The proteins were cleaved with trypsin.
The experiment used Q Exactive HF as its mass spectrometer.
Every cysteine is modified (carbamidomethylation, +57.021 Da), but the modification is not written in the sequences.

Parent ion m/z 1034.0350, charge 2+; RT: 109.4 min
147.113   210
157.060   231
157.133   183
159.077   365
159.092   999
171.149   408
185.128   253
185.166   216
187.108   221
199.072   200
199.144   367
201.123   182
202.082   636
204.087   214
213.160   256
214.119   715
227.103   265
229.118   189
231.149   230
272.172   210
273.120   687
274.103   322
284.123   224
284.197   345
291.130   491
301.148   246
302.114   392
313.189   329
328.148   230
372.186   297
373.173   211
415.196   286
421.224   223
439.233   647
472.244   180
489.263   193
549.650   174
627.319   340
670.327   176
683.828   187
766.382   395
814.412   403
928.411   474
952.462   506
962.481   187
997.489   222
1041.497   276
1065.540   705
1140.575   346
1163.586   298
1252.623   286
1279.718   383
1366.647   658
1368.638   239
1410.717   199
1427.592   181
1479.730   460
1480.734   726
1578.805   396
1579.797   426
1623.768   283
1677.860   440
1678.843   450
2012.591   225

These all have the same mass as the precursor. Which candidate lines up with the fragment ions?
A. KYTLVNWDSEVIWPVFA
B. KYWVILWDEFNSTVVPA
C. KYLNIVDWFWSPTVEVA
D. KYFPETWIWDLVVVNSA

(D)

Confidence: confident
Identified fragments: 159.09 is imm. W | 1480.73 is b11 isotope | 1065.54 is b8 | 273.12 is y3-H2O | 1366.65 is b10 | 439.23 is b3 | 952.46 is b7 | 291.13 is y3 | 1479.73 is b11 | 1677.86 is b13 | 1579.80 is b12 isotope | 1578.81 is b12 | 766.38 is b6 | 159.08 is y2-H2O | 313.19 is int VVN | 274.10 is y3-NH3 | 372.19 is y4-H2O | 415.20 is int IWD | 328.15 is int PET | 421.22 is b3-H2O | 373.17 is y4-NH3 | 489.26 is y5 | 683.83 is b10++ | 472.24 is y5-NH3